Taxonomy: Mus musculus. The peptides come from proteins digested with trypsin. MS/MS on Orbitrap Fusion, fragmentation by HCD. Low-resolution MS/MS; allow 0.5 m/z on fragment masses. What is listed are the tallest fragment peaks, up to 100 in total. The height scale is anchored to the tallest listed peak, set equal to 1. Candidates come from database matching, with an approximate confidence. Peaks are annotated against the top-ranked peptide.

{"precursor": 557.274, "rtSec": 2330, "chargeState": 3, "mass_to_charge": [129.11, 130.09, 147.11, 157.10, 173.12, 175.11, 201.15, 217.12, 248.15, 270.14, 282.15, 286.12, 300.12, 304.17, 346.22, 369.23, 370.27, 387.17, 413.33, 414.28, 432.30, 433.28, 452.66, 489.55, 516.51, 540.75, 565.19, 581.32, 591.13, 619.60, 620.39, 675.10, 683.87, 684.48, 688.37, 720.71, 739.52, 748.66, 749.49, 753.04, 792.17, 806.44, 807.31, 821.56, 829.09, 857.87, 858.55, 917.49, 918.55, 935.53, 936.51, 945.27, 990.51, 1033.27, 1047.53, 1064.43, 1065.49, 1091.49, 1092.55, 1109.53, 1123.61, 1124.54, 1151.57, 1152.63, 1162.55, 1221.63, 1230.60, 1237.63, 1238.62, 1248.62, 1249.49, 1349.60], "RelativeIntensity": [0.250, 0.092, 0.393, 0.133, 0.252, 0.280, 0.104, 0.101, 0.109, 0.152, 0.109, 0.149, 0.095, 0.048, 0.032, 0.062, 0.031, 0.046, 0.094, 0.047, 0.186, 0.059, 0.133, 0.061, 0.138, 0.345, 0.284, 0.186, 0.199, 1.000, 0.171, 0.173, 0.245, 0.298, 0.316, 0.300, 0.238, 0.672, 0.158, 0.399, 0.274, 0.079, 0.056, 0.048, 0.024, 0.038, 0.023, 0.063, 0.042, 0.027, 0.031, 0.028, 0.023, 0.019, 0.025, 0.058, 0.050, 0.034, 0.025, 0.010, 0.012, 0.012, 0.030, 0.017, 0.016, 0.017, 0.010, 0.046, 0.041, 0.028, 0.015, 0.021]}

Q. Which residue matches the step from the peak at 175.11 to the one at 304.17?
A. Delta = 129.06; match: glutamate (E) (residue mass 129.04).

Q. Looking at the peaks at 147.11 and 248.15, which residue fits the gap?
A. The residue matching the gap of 101.04 is threonine (T), residue mass 101.05.

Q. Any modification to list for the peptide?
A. The answer is no.

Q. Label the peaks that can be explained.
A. 129.11 -> y1-H2O | 147.11 -> y1 | 157.10 -> b2-H2O | 175.11 -> b2 | 217.12 -> b4(2+) or y4(2+) | 248.15 -> y2 | 286.12 -> b3-H2O | 304.17 -> b3 | 413.33 -> y10(3+) | 432.30 -> y4 | 489.55 -> y8(2+) | 619.60 -> y10(2+) | 675.10 -> y11-H2O(2+) or b6-H2O | 683.87 -> y11(2+) | 739.52 -> y12-H2O(2+) | 748.66 -> y12(2+) | 792.17 -> y13(2+) | 821.56 -> y7 | 1091.49 -> b9 | 1092.55 -> b9 iso1 | 1237.63 -> y10

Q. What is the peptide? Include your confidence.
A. {"SSEEPYRLEFPSTK": "99%"}

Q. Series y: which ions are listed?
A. y1, y2, y4, y7, y8, y10, y11, y12 and y13.

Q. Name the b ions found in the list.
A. b2, b3 and b9.